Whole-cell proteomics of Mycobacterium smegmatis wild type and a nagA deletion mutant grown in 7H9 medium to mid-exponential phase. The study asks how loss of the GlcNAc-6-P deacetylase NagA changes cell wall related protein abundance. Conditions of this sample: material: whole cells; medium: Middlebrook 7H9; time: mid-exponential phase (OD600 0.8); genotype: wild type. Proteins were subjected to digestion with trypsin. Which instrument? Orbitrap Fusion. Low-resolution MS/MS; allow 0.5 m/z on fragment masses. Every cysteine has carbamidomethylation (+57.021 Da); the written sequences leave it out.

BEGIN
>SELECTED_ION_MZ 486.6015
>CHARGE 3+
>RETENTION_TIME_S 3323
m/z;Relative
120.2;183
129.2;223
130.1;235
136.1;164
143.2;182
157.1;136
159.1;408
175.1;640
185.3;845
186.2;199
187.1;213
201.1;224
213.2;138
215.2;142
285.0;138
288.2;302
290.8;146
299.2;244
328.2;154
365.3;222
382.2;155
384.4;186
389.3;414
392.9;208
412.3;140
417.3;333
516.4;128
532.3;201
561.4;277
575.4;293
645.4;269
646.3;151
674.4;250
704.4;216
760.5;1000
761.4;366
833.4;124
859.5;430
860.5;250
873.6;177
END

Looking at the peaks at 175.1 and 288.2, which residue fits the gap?
Delta = 113.1; match: leucine or isoleucine (L/I) (residue mass 113.1).

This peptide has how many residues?
Residues: 11.

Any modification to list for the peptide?
No, none to report.

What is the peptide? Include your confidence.
KVHFLEEWTLR
Assignment confidence: near certain
Other contenders: none found

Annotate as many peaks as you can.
[(175.1, "y1"), (288.2, "y2"), (389.3, "y3"), (575.4, "y4"), (704.4, "y5"), (833.4, "y6"), (417.3, "y6++"), (365.3, "b3"), (157.1, "y1-H2O"), (120.2, "F immonium"), (159.1, "W immonium")]

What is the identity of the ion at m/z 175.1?
That's y1 at m/z 175.1, in other words the last residue (R), charge 1+.

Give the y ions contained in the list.
y1, y2, y3, y4, y5 and y6.

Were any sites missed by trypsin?
1 left uncut: after K1.